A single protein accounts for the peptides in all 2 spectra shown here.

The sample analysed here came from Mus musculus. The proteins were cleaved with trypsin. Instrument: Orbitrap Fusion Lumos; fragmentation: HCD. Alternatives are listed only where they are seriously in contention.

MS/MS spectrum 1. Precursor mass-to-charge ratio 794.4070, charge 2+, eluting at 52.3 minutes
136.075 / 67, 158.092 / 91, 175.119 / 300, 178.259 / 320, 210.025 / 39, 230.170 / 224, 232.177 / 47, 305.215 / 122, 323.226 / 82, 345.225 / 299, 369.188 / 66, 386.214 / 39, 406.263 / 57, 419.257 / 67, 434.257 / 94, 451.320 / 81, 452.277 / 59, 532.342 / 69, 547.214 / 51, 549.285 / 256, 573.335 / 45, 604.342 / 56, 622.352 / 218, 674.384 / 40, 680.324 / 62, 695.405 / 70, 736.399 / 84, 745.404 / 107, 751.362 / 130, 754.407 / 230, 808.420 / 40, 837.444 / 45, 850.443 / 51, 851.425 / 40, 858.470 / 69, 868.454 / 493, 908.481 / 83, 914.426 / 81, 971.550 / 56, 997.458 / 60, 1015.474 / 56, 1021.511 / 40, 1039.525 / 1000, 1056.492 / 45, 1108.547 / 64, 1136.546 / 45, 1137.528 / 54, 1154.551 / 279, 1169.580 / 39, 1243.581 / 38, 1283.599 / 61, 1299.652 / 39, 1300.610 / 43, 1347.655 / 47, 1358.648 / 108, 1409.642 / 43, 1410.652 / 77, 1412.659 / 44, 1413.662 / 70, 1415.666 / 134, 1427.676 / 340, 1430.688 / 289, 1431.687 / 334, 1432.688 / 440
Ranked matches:
#1 (tmtpro)-EN(deam)MAYTVEGIR, probability 0.99
Peaks accounted for: 136.075 (Imm-Y), 158.092 (y1-NH3), 175.119 (y1), 305.215 (intact tag), 345.225 (y3), 406.263 (a1), 434.257 (b1), 549.285 (b2), 573.335 (y5), 674.384 (y6), 680.324 (b3), 751.362 (b4), 837.444 (y7), 908.481 (y8), 914.426 (b5), 997.458 (b6-H2O), 1015.474 (b6), 1021.511 (y9-H2O), 1039.525 (y9), 1136.546 (y10-H2O), 1137.528 (y10-NH3), 1154.551 (y10), 1243.581 (b8), 1300.610 (b9)

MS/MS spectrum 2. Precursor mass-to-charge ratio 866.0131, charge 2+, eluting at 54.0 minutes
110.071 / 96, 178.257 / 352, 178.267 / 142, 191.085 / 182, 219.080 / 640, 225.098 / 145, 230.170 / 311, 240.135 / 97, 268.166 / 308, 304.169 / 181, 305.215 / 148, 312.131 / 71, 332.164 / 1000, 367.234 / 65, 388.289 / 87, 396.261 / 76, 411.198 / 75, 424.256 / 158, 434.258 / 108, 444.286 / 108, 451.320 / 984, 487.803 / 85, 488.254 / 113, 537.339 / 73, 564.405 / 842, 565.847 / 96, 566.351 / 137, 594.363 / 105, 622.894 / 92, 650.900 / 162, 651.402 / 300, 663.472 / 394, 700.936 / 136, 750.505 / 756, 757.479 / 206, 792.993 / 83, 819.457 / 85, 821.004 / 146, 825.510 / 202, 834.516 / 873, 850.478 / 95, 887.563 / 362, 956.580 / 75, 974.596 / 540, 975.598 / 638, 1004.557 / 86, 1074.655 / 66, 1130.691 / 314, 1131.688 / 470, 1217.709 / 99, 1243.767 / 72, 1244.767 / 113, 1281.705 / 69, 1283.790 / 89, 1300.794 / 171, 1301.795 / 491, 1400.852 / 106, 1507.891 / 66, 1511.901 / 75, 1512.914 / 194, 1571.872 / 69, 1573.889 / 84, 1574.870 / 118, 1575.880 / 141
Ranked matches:
#1 M(ox)ALVGLGVSHSVLK(tmtpro), probability 0.99
Peaks accounted for: 110.071 (Imm-H), 191.085 (a2), 219.080 (b2), 225.098 (SH internal), 268.166 (b3-CH4SO), 304.169 (a3), 305.215 (intact tag), 312.131 (SHS internal), 332.164 (b3), 367.234 (b4-CH4SO), 411.198 (VSHS internal), 424.256 (b5-CH4SO), 451.320 (y1), 488.254 (b5), 537.339 (y7²⁺), 564.405 (y2), 565.847 (y8²⁺), 594.363 (b7-CH4SO), 650.900 (y10²⁺), 663.472 (y3), 750.505 (y4), 887.563 (y5), 956.580 (y6-H2O), 974.596 (y6), 975.598 (y6 isotope), 1004.557 (b11-CH4SO), 1130.691 (y8), 1243.767 (y9), 1300.794 (y10)

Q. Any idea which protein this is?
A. Cytochrome b-c1 complex subunit 2, mitochondrial (Uqcrc2, Q9DB77).

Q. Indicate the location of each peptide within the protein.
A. ENMAYTVEGIR (117-127), MALVGLGVSHSVLK (218-231).

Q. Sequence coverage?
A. In residues: 25 of 453, or 6%.